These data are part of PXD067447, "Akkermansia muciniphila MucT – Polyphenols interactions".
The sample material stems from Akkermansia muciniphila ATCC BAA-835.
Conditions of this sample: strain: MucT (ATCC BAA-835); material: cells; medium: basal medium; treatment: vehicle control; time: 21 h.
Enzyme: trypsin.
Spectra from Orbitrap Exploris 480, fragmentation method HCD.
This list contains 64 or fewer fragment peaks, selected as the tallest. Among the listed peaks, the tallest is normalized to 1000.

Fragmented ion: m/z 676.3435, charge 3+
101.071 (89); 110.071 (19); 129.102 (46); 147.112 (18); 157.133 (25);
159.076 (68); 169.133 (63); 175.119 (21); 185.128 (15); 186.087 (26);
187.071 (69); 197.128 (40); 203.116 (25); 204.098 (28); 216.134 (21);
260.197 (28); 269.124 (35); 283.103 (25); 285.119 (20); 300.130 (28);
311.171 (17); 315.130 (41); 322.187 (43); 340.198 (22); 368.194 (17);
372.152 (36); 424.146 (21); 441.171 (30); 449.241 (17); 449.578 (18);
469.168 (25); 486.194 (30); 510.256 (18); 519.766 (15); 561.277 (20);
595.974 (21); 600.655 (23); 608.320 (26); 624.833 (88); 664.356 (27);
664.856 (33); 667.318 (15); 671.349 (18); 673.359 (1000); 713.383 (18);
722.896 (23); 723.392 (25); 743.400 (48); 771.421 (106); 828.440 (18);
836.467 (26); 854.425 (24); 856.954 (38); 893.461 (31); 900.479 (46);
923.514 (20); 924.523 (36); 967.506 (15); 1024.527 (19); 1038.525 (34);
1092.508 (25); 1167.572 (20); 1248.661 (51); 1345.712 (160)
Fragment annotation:
- y(1) +R, 175.119
- y(2) +F, 322.187
- y(6), 836.467
- y(8) +SD, 1038.525
- y(8)²⁺, 519.766
- y(10) +PL, 1248.661
- y(10)²⁺, 624.833
- y(11) +P, 1345.712
- y(11)²⁺, 673.359
- y(12)²⁺ +V, 722.896
- y(13)²⁺ +P, 771.421
- y(14)²⁺ +N, 828.440
- y(15)²⁺ +G, 856.954
- b(2) +DA, 187.071
- b(3) +Q, 315.130
- b(4) +G, 372.152
- b(5) +N, 486.194
- y(11)-H2O²⁺, 664.356
- b(5)-NH3, 469.168
- a(2), 159.076
- int(PV-CO), 169.133
- int(QG), 186.087
- int(PV), 197.128
- int(GNP), 269.124
- int(QGN), 300.130
- int(NPV), 311.171
- int(GNPV), 368.194
- int(PPLSD), 510.256
- immonium Q, 101.071
- y(11)-H2O²⁺ iso1, 664.856
- y(12)²⁺ iso1, 723.392
Candidate: DAQGNPVPPLSDKEKEFR, probability 0.99
Molecular formula: C88H139N25O30; Precursor mass error: -1.6 ppm; Explained intensity: 74%; Cleavages seen: 11 of 17; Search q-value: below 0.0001; Protein's organism: Akkermansia muciniphila; Observed mass: 2026.009 Da